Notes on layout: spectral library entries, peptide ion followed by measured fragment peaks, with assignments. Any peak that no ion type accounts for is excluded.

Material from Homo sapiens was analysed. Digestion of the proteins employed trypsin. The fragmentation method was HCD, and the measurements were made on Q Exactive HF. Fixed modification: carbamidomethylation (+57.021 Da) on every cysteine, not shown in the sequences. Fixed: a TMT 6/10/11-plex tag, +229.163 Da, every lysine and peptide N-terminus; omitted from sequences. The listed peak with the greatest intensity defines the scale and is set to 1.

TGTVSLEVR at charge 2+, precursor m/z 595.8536
230.170; 1.00 (whole tag)
175.119; 0.65 (y1)
274.187; 0.55 (y2)
675.388; 0.36 (b5)
158.092; 0.21 (y1-NH3)
489.287; 0.18 (b3)
917.514; 0.18 (b7)
588.356; 0.14 (b4)
257.161; 0.14 (y2-NH3)
657.377; 0.12 (b5-H2O)
788.471; 0.12 (b6)
860.483; 0.10 (y8)
112.087; 0.07 (R-NH3 immonium)
201.123; 0.06 (internal TV)
889.520; 0.06 (a7)
770.461; 0.06 (b6-H2O)
647.393; 0.06 (a5)
560.361; 0.06 (a4)
331.218; 0.05 (b1)
760.476; 0.05 (a6)
461.292; 0.05 (a3)
183.113; 0.04 (internal TV-H2O)
388.239; 0.04 (b2)
303.223; 0.04 (a1)
173.129; 0.04 (internal TV-CO)
603.347; 0.04 (y5)
345.177; 0.03 (internal GTVS)
Confidence in the match: 0.99

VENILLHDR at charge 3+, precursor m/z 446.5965
572.324; 1.00 (b3)
458.281; 0.52 (b2)
175.119; 0.48 (y1)
540.289; 0.34 (y4)
110.072; 0.28 (H immonium)
329.238; 0.23 (b1)
427.205; 0.23 (y3)
544.330; 0.22 (a3)
685.408; 0.20 (b4)
230.170; 0.20 (whole tag)
657.414; 0.20 (a4)
251.150; 0.16 (internal LH)
653.373; 0.14 (y5)
253.093; 0.12 (internal HD)
214.106; 0.12 (y3^2)
301.244; 0.12 (a1)
290.146; 0.11 (y2)
410.178; 0.09 (y3-NH3)
430.286; 0.07 (a2)
158.092; 0.05 (y1-NH3)
223.155; 0.05 (internal LH-CO)
523.263; 0.04 (y4-NH3)
273.119; 0.03 (y2-NH3)
366.177; 0.03 (internal LHD)
112.087; 0.03 (R-NH3 immonium)
364.234; 0.03 (internal LLH)
798.494; 0.03 (b5)
555.298; 0.02 (b3-NH3)
636.348; 0.02 (y5-NH3)
157.109; 0.02 (y1-H2O)
Confidence in the match: 0.99

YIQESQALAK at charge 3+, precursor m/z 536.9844
447.313; 1.00 (y2)
506.318; 0.79 (b2)
634.377; 0.66 (b3)
393.233; 0.51 (b1)
376.275; 0.48 (y1)
763.420; 0.42 (b4)
230.170; 0.42 (whole tag)
560.398; 0.40 (y3)
631.435; 0.30 (y4)
832.441; 0.21 (b5-H2O)
216.098; 0.16 (internal SQ)
850.452; 0.15 (b5)
735.424; 0.13 (a4)
478.323; 0.12 (a2)
365.238; 0.11 (a1)
978.511; 0.09 (b6)
157.134; 0.09 (internal AL-CO)
606.382; 0.08 (a3)
198.087; 0.06 (internal SQ-H2O)
822.456; 0.05 (a5)
950.516; 0.04 (a6)
742.467; 0.04 (y5-NH3)
185.129; 0.04 (internal AL)
746.392; 0.04 (b4-NH3)
1049.546; 0.04 (b7)
960.499; 0.04 (b6-H2O)
258.109; 0.03 (internal QE)
172.108; 0.03 (internal QA-CO)
759.495; 0.03 (y5)
200.103; 0.02 (internal QA)
Confidence in the match: 0.99